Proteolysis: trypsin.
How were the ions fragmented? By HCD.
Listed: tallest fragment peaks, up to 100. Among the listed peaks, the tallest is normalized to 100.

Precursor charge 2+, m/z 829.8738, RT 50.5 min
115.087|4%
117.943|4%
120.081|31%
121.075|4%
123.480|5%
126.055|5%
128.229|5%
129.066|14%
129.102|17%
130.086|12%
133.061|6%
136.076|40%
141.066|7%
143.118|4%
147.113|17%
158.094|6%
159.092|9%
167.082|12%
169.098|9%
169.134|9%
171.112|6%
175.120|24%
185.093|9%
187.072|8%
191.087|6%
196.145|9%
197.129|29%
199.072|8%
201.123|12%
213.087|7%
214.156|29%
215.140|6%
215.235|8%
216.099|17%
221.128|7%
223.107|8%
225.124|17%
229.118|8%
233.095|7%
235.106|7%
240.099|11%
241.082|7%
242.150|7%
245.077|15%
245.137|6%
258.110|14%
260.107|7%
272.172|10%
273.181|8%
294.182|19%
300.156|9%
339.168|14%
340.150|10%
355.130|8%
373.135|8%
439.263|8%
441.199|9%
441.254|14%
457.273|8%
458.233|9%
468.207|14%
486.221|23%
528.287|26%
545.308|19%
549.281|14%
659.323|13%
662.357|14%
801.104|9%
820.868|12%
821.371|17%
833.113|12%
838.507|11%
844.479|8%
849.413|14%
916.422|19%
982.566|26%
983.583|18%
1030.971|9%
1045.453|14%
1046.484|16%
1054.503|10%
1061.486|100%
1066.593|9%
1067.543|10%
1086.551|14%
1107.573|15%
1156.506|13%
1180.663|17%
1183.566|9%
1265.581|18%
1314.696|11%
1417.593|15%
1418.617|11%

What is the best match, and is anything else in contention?
QLDEQEEQMSFFK (confidence 99%)

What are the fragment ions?
147.113 y1, 294.182 y2, 441.254 y3, 528.287 y4, 659.323 y5, 916.422 y7, 1045.453 y8, 1417.593 y11, 242.150 b2, 486.221 b4, 129.102 y1-H2O, 130.086 y1-NH3, 1156.506 y9-NH3, 225.124 b2-NH3, 339.168 b3-H2O, 340.150 b3-NH3, 468.207 b4-H2O, 214.156 a2, 820.868 precursor-H2O^2, 821.371 precursor-NH3^2, 373.135 internal DEQ, 120.081 imm. F

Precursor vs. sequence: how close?
Calculated m/z: 829.8720; error: +2.2 ppm.